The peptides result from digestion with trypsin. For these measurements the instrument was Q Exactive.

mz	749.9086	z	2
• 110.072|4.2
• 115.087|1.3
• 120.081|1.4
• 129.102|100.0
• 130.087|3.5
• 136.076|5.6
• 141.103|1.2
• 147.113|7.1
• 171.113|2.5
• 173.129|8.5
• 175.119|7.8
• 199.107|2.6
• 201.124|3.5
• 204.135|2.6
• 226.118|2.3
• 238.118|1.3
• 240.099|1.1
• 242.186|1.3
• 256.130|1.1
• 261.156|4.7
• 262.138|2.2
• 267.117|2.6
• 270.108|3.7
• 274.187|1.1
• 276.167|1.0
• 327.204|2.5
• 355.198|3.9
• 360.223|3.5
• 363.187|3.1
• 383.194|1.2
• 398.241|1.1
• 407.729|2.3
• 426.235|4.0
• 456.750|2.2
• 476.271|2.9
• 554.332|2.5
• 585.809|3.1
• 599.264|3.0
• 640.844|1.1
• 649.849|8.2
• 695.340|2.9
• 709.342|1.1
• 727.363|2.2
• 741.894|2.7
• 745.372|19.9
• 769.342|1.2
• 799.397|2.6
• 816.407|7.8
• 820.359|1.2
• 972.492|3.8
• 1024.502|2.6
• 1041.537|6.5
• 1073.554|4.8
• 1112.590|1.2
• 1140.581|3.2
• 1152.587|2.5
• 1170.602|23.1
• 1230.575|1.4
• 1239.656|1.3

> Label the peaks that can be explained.
147.113 = y1 +K; 262.138 = y2 +D; 363.187 = y3 +T; 476.271 = y4 +I; 745.372 = y7 +PGD; 816.407 = y8 +A; 972.492 = y10 +GV; 1073.554 = y11 +T; 1170.602 = y12 +P; 585.809 = y12++; 649.849 = y13++ +K; 201.124 = b2 +SL; 129.102 = y1-H2O; 130.087 = y1-NH3; 727.363 = y7-H2O; 1152.587 = y12-H2O; 640.844 = y13-H2O++; 173.129 = a2; 226.118 = internal APG; 238.118 = internal PTG-H2O; 256.130 = internal PTG; 270.108 = internal PGD; 327.204 = internal KPT; 355.198 = internal PTGV; 383.194 = internal PGDI; 426.235 = internal PTGVA; 599.264 = internal PGDITD

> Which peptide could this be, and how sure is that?
- SLKPTGVAPGDITDK (confident, 99%)

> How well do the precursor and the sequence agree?
Against the calculated m/z of 749.9092, the error is -0.8 ppm.